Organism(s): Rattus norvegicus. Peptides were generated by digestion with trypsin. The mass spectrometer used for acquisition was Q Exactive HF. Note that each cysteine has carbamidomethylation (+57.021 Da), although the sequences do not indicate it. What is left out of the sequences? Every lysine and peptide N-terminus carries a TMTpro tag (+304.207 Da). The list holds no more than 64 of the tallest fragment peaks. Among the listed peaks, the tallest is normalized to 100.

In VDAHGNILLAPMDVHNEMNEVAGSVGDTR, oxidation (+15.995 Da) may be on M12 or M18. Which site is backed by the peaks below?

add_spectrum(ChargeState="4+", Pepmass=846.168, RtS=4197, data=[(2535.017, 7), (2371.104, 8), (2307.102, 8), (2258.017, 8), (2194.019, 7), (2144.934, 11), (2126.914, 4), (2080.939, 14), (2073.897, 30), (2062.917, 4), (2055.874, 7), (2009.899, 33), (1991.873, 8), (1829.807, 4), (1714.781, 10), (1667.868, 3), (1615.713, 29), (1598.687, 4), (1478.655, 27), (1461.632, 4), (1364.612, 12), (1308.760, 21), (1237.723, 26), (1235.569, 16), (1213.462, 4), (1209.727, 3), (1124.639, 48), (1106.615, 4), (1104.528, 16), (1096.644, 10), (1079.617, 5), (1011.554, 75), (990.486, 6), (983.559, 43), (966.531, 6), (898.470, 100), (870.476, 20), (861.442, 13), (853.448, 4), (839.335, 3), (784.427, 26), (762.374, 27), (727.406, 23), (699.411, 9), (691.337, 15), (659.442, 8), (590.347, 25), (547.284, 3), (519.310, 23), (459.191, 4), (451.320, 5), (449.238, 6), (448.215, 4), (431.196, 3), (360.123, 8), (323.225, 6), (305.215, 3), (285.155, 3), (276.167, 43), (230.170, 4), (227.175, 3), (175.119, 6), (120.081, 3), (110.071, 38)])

The modification lies on M12, hence VDAHGNILLAPM[+15.9949]DVHNEMNEVAGSVGDTR. Putting the modification on M12 matches y12 at 1235.569, y14 at 1478.655 and y15 at 1615.713; putting it on M18 does not.

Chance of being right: 0.99
Annotated peaks:
| m/z | ion |
|---|---|
| 175.119 | y1 |
| 276.167 | y2 |
| 448.215 | y4 |
| 547.284 | y5 |
| 691.337 | y7 |
| 762.374 | y8 |
| 861.442 | y9 |
| 990.486 | y10 |
| 1104.528 | y11 |
| 1235.569 | y12 |
| 1364.612 | y13 |
| 1478.655 | y14 |
| 1615.713 | y15 |
| 1714.781 | y16 |
| 1829.807 | y17 |
| 2073.897 | y19 |
| 2144.934 | y20 |
| 2258.017 | y21 |
| 2371.104 | y22 |
| 519.310 | b2 |
| 590.347 | b3 |
| 727.406 | b4 |
| 784.427 | b5 |
| 898.470 | b6 |
| 1011.554 | b7 |
| 1124.639 | b8 |
| 1237.723 | b9 |
| 1308.760 | b10 |
| 1667.868 | b13 |
| 1461.632 | y14-NH3 |
| 1598.687 | y15-NH3 |
| 2009.899 | y19-CH4SO |
| 2055.874 | y19-H2O |
| 2080.939 | y20-CH4SO |
| 2126.914 | y20-H2O |
| 2194.019 | y21-CH4SO |
| 2307.102 | y22-CH4SO |
| 699.411 | a4 |
| 870.476 | a6 |
| 983.559 | a7 |
| 1096.644 | a8 |
| 1209.727 | a9 |
| 227.175 | int IL |
| 285.155 | int GNI |
| 360.123 | int PM[+15.9949]D |
| 459.191 | int PM[+15.9949]DV |
| 110.071 | immonium H |
| 305.215 | tag ion |